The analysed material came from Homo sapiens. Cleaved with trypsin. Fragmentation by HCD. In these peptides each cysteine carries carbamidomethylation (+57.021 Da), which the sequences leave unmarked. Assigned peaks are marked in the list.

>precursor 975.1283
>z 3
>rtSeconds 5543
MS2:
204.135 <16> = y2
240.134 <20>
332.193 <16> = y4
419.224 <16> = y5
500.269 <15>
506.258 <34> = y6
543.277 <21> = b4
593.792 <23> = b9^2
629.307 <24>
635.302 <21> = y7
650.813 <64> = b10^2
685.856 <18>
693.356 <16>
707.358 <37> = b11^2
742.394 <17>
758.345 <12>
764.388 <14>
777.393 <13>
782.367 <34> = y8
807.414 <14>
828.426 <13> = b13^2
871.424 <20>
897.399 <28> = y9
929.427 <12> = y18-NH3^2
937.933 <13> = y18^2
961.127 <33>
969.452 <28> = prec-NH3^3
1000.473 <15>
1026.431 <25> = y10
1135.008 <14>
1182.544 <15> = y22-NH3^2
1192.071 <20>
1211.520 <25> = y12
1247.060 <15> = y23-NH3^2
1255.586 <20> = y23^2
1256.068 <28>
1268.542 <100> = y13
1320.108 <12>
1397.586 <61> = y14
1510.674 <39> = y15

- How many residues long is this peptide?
  Peptide length = 26 residues.

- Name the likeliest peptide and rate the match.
  1. [Carbamyl]-LEKEIETYHNLLEGGQEDFESSGAGK (99%)

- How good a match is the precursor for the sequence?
  m/z calculated: 975.1246. Resulting error: +3.8 ppm.

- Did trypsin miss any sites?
  After K3; 1 in total.